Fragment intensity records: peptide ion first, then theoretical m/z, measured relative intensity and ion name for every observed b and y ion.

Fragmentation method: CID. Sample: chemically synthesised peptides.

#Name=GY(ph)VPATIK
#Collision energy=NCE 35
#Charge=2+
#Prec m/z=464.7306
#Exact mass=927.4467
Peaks
	x=782.348 | I=3.0 | id=b7
	x=669.264 | I=2.0 | id=b6
	x=628.403 | I=29.0 | id=y6
	x=568.217 | I=2.0 | id=b5
	x=529.334 | I=100.0 | id=y5
	x=436.220 | I=2.0 | id=y7²⁺
	x=432.282 | I=5.0 | id=y4
	x=400.127 | I=58.0 | id=b3
	x=361.245 | I=4.0 | id=y3
	x=314.705 | I=1.0 | id=y6²⁺
	x=301.058 | I=48.0 | id=b2
	x=260.197 | I=3.0 | id=y2
	x=147.113 | I=1.0 | id=y1
//

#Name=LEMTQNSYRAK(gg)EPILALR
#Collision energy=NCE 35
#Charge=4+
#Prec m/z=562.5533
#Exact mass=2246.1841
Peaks
	x=937.516 | I=1.0 | id=y15²⁺
	x=888.441 | I=2.0 | id=b14²⁺
	x=886.992 | I=2.0 | id=y14²⁺
	x=822.963 | I=3.0 | id=y13²⁺
	x=811.504 | I=2.0 | id=y7
	x=783.372 | I=3.0 | id=b12²⁺
	x=765.941 | I=2.0 | id=y12²⁺
	x=722.425 | I=4.0 | id=y11²⁺
	x=712.041 | I=11.0 | id=y17³⁺
	x=682.461 | I=7.0 | id=y6
	x=669.026 | I=100.0 | id=y16³⁺
	x=654.003 | I=1.0 | id=b16³⁺
	x=640.893 | I=1.0 | id=y10²⁺
	x=630.324 | I=3.0 | id=b15³⁺
	x=625.346 | I=15.0 | id=y15³⁺
	x=597.782 | I=2.0 | id=b10²⁺
	x=592.630 | I=11.0 | id=b14³⁺
	x=591.664 | I=3.0 | id=y14³⁺
	x=585.408 | I=4.0 | id=y5
	x=548.978 | I=3.0 | id=y13³⁺
	x=522.584 | I=2.0 | id=b12³⁺
	x=510.963 | I=1.0 | id=y12³⁺
	x=475.222 | I=1.0 | id=b4
	x=472.324 | I=14.0 | id=y4
	x=359.240 | I=4.0 | id=y3
	x=341.734 | I=6.0 | id=y6²⁺
	x=243.134 | I=11.0 | id=b2
//

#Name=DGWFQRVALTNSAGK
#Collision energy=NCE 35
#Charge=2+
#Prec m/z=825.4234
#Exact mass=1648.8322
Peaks
	x=1503.734 | I=6.0 | id=b14
	x=1446.712 | I=7.0 | id=b13
	x=1375.675 | I=3.0 | id=b12
	x=1291.712 | I=2.0 | id=y12
	x=1288.643 | I=5.0 | id=b11
	x=1174.600 | I=7.0 | id=b10
	x=1144.643 | I=2.0 | id=y11
	x=1073.553 | I=16.0 | id=b9
	x=1016.585 | I=3.0 | id=y10
	x=960.469 | I=12.0 | id=b8
	x=889.432 | I=5.0 | id=b7
	x=860.484 | I=4.0 | id=y9
	x=790.363 | I=5.0 | id=b6
	x=767.910 | I=100.0 | id=y14²⁺
	x=761.415 | I=9.0 | id=y8
	x=752.371 | I=2.0 | id=b14²⁺
	x=739.399 | I=4.0 | id=y13²⁺
	x=723.860 | I=2.0 | id=b13²⁺
	x=690.378 | I=8.0 | id=y7
	x=688.341 | I=2.0 | id=b12²⁺
	x=646.359 | I=4.0 | id=y12²⁺
	x=577.294 | I=10.0 | id=y6
	x=572.825 | I=1.0 | id=y11²⁺
	x=476.246 | I=4.0 | id=y5
	x=362.203 | I=3.0 | id=y4
	x=359.135 | I=2.0 | id=b3
	x=275.171 | I=1.0 | id=y3
//

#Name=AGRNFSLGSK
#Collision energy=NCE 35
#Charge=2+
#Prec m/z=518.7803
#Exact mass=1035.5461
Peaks
	x=908.495 | I=38.0 | id=y8
	x=890.448 | I=91.6 | id=b9
	x=803.416 | I=88.7 | id=b8
	x=752.394 | I=25.3 | id=y7
	x=746.394 | I=100.0 | id=b7
	x=638.351 | I=12.7 | id=y6
	x=633.310 | I=33.8 | id=b6
	x=546.278 | I=15.5 | id=b5
	x=491.282 | I=29.6 | id=y5
	x=483.262 | I=9.9 | id=y9²⁺
	x=454.751 | I=7.0 | id=y8²⁺
	x=445.728 | I=11.3 | id=b9²⁺
	x=404.250 | I=32.4 | id=y4
	x=402.212 | I=2.8 | id=b8²⁺
	x=399.210 | I=9.9 | id=b4
	x=291.166 | I=56.3 | id=y3
	x=285.167 | I=9.9 | id=b3
	x=273.643 | I=1.4 | id=b5²⁺
	x=234.145 | I=21.1 | id=y2
	x=147.113 | I=2.8 | id=y1
//

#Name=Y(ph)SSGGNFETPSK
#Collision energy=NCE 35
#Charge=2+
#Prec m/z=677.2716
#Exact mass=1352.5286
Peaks
	x=1207.430 | I=8.0 | id=b11
	x=1120.398 | I=1.0 | id=b10
	x=1110.506 | I=2.0 | id=y11
	x=1023.346 | I=100.0 | id=b9
	x=936.442 | I=32.0 | id=y9
	x=922.298 | I=35.0 | id=b8
	x=879.421 | I=21.0 | id=y8
	x=822.399 | I=10.0 | id=y7
	x=793.255 | I=14.0 | id=b7
	x=708.356 | I=25.0 | id=y6
	x=646.187 | I=15.0 | id=b6
	x=561.288 | I=30.0 | id=y5
	x=555.757 | I=4.0 | id=y11²⁺
	x=532.144 | I=4.0 | id=b5
	x=512.241 | I=9.0 | id=y10²⁺
	x=475.122 | I=1.0 | id=b4
	x=432.245 | I=63.0 | id=y4
	x=418.101 | I=12.0 | id=b3
	x=411.703 | I=2.0 | id=y7²⁺
	x=331.069 | I=91.0 | id=b2
	x=234.145 | I=5.0 | id=y2
//

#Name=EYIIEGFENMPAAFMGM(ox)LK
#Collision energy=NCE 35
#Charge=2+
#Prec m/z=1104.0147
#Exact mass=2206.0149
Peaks
	x=1801.832 | I=3.0 | id=y16
	x=1743.776 | I=3.0 | id=b15
	x=1688.748 | I=11.0 | id=y15
	x=1612.735 | I=5.0 | id=b14
	x=1559.705 | I=22.0 | id=y14
	x=1502.684 | I=6.0 | id=y13
	x=1465.667 | I=7.0 | id=b13
	x=1394.630 | I=3.0 | id=b12
	x=1355.616 | I=22.0 | id=y12
	x=1323.593 | I=1.0 | id=b11
	x=1226.540 | I=58.0 | id=b10
	x=1112.530 | I=9.0 | id=y10
	x=1039.493 | I=3.0 | id=y18²⁺
	x=981.490 | I=100.0 | id=y9
	x=957.962 | I=2.0 | id=y17²⁺
	x=901.420 | I=11.0 | id=y16²⁺
	x=884.437 | I=3.0 | id=y8
	x=852.414 | I=7.0 | id=b7
	x=844.878 | I=2.0 | id=y15²⁺
	x=813.400 | I=10.0 | id=y7
	x=742.363 | I=14.0 | id=y6
	x=705.345 | I=2.0 | id=b6
	x=678.311 | I=3.0 | id=y12²⁺
	x=648.324 | I=3.0 | id=b5
	x=595.294 | I=9.0 | id=y5
	x=519.281 | I=2.0 | id=b4
	x=464.254 | I=5.0 | id=y4
	x=407.232 | I=1.0 | id=y3
	x=406.197 | I=3.0 | id=b3
//

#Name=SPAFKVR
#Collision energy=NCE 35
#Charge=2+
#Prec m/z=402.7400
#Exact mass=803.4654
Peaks
	x=630.361 | I=6.1 | id=b6
	x=620.388 | I=59.1 | id=y5
	x=549.351 | I=75.8 | id=y4
	x=531.293 | I=6.1 | id=b5
	x=359.224 | I=100.0 | id=y6²⁺
	x=310.698 | I=78.8 | id=y5²⁺
	x=275.179 | I=6.1 | id=y4²⁺
	x=274.187 | I=16.7 | id=y2
	x=256.129 | I=21.2 | id=b3
	x=185.092 | I=22.7 | id=b2
	x=175.119 | I=25.8 | id=y1
//

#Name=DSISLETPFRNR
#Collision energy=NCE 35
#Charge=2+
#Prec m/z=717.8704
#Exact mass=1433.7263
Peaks
	x=790.432 | I=3.0 | id=y6
	x=689.384 | I=1.0 | id=y5
	x=660.357 | I=100.0 | id=y11²⁺
	x=560.299 | I=7.0 | id=y9²⁺
	x=395.720 | I=4.0 | id=y6²⁺
//